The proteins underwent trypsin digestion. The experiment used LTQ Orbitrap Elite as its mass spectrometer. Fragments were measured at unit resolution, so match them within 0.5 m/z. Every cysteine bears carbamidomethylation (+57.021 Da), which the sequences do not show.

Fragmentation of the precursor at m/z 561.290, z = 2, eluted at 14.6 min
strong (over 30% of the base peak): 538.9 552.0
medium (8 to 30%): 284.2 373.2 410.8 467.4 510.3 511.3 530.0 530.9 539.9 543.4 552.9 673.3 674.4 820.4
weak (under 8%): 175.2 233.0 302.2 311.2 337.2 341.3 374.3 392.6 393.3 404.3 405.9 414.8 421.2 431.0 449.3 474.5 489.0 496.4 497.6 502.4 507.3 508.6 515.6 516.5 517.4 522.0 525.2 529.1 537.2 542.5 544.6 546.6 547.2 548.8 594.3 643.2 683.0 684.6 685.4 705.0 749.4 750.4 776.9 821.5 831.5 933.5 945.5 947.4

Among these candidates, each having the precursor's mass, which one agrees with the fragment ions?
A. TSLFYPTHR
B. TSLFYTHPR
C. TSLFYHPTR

(C)

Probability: 0.99
Assigned peaks:
ion	m/z
prec-H2O²⁺	552.0
y4	510.3
y5	673.3
y7²⁺	467.4
y3	373.2
y6	820.4
b3-H2O	284.2
y5 13C	674.4
y6²⁺	410.8
y4 13C	511.3
y6 13C	821.5
b6	749.4
y7	933.5
y1	175.2
b3	302.2
b6 13C	750.4
y3 13C	374.3
a4	421.2
b4	449.3
b8	947.4
b5-H2O	594.3
y5²⁺	337.2